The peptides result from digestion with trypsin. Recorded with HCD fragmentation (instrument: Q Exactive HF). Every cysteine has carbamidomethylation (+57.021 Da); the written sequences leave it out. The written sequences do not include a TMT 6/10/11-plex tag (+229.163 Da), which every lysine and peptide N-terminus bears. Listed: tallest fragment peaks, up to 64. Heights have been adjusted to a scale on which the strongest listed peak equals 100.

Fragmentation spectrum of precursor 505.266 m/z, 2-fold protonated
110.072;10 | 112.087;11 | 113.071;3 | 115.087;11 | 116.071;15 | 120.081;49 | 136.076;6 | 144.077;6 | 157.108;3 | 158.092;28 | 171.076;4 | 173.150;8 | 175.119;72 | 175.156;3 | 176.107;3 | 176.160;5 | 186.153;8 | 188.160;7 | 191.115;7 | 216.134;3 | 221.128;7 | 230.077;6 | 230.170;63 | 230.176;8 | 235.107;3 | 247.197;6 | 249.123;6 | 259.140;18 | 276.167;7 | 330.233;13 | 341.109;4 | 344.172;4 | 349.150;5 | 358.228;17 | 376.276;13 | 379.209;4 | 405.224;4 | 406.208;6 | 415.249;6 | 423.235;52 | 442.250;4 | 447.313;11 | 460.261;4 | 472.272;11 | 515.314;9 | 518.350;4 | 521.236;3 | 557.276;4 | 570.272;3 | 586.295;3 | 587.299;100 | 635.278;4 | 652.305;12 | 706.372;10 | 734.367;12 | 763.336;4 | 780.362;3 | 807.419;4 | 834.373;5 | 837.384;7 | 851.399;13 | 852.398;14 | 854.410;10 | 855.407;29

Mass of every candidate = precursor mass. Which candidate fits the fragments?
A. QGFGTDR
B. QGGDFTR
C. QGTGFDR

B. The number of matched b and y ions is 4 for A, 9 for B and 4 for C.

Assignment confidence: 99%
Assigned peaks:
* 112.087 = immonium R-NH3
* 120.081 = immonium F
* 157.108 = y1-H2O
* 158.092 = y1-NH3
* 175.119 = y1
* 221.128 = internal-FT-CO
* 230.077 = internal-GGD
* 230.170 = tag ion
* 249.123 = internal-FT
* 259.140 = y2-NH3
* 276.167 = y2
* 330.233 = a1
* 358.228 = b1
* 405.224 = y3-H2O
* 406.208 = y3-NH3
* 415.249 = b2
* 423.235 = y3
* 472.272 = b3
* 521.236 = y4-NH3
* 570.272 = b4-NH3
* 587.299 = b4
* 635.278 = y6-NH3
* 652.305 = y6
* 706.372 = a5
* 734.367 = b5